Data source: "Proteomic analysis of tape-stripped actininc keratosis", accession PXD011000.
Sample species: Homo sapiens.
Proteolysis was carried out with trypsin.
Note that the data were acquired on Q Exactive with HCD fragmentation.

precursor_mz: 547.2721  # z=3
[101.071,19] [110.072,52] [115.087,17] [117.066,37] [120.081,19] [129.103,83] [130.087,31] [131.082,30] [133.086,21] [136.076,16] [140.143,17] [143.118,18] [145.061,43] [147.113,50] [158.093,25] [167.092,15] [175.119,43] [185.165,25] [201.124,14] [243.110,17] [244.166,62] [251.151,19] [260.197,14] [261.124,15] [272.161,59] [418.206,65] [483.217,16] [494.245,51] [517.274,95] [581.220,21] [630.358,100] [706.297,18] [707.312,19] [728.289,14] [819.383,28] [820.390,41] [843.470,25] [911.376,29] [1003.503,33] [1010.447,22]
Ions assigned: {"101.071": "Imm-Q", "110.072": "Imm-H", "117.066": "a2", "145.061": "b2", "158.093": "y1-NH3", "175.119": "y1", "243.110": "internal NQ", "251.151": "internal LH", "418.206": "y3", "483.217": "b5-NH3", "517.274": "y4", "630.358": "y5", "843.470": "y8", "911.376": "b9", "1003.503": "y9", "1010.447": "b10"}
Interpretation: SGNQLHC[+57.0215]GGVLVNER
Match confidence: high
Modifications: carbamidomethylation on C7 | Formula: C66H110N24O23S | Calculated monoisotopic mass: 1638.7896 Da | Intensity explained: 48% | Backbone bonds with an ion: 8 of 14 | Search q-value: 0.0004 | Protein: Kallikrein-7 (KLK7, P49862) | Species: Homo sapiens | Neutral mass: 1638.794 Da | Residues the ladder does not order: S1-G2, N3-H6, N13-E14